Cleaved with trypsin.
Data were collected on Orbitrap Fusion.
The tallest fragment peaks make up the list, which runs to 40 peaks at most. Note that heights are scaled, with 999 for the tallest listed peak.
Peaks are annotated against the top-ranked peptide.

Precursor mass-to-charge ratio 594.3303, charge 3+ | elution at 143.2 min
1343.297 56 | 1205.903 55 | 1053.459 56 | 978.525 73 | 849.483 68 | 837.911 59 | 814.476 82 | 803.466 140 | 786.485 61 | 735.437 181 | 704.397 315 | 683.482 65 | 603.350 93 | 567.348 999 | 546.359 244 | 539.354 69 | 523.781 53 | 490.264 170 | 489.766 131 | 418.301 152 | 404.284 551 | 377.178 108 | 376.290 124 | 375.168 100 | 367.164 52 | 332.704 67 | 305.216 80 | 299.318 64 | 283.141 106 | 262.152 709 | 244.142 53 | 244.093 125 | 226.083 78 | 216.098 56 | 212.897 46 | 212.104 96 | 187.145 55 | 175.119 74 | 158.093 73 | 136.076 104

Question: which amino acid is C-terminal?
Residue: arginine (R).

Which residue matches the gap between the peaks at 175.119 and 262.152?
The gap is 87.033, which matches serine (S), residue mass 87.032.

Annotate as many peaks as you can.
- 175.119: y(1)
- 262.152: y(2)
- 377.178: y(3)
- 490.264: y(4)
- 603.350: y(5)
- 704.397: y(6)
- 803.466: y(7)
- 523.781: y(9)²⁺
- 404.284: b(1)
- 567.348: b(2)
- 735.437: b(4)
- 849.483: b(5)
- 978.525: b(6)
- 158.093: y(1)-NH3
- 244.142: y(2)-H2O
- 376.290: a(1)
- 539.354: a(2)
- 216.098: NE-CO internal
- 226.083: NE-H2O internal
- 244.093: NE internal
- 283.141: PAN internal
- 136.076: imm Y
- 305.216: whole tag

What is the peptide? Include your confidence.
- [+304.2071]-VYPANEVTLLDSR | 99%

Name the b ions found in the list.
b1, b2, b4, b5 and b6.

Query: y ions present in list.
y1, y2, y3, y4, y5, y6, y7 and y9.

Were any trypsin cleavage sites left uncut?
None present.